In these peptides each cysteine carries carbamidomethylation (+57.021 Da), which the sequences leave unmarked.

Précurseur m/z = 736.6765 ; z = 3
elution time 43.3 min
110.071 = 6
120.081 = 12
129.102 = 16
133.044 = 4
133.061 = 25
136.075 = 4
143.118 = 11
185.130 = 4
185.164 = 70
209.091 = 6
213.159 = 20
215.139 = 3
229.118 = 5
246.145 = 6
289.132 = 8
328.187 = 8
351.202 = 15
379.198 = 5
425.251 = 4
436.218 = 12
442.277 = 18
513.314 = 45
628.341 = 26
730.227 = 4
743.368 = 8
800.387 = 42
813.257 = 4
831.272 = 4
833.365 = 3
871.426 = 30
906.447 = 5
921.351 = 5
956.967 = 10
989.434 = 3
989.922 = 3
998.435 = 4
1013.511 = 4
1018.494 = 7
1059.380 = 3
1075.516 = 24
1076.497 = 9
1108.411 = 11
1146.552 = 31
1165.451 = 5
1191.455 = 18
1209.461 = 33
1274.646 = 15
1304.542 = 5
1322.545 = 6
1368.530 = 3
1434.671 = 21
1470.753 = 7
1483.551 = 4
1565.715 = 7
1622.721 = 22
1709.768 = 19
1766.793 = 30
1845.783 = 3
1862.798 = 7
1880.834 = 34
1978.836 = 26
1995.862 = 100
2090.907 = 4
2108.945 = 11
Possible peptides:
* VIDNGSGMCKAGFAGDDAPRAV, probability 99%
PTMs: only the fixed ones | Elemental formula: C91H146N28O32S2 | Calculated monoisotopic mass: 2207.0099 Da | Matched intensity: 70% | Source protein: Actin, cytoplasmic 2 (Actg1, P63260) | Location: 9-30 | Protein's organism: Mus musculus
Annotation:
m/z 442.277: y_4
m/z 513.314: y_5
m/z 628.341: y_6
m/z 743.368: y_7
m/z 800.387: y_8
m/z 871.426: y_9
m/z 436.218: y_9 2+
m/z 1018.494: y_10
m/z 1075.516: y_11
m/z 1146.552: y_12
m/z 1274.646: y_13
m/z 1434.671: y_14
m/z 1565.715: y_15
m/z 1709.768: y_17
m/z 1766.793: y_18
m/z 1880.834: y_19
m/z 1995.862: y_20
m/z 998.435: y_20 2+
m/z 2108.945: y_21
m/z 213.159: b_2
m/z 328.187: b_3
m/z 425.251: y_4-NH3
m/z 1978.836: y_20-NH3
m/z 989.434: y_20-H2O 2+
m/z 989.922: y_20-NH3 2+
m/z 1845.783: b_19-H2O
m/z 185.164: a_2
m/z 229.118: internal ID
m/z 289.132: internal CK
m/z 120.081: Imm-F
m/z 133.044: Imm-C(cam)

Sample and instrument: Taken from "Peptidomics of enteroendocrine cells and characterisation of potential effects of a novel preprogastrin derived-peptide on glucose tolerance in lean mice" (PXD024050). The sample was obtained from Mus musculus. Digestion: none; peptides measured without protease treatment. Acquired on Q Exactive.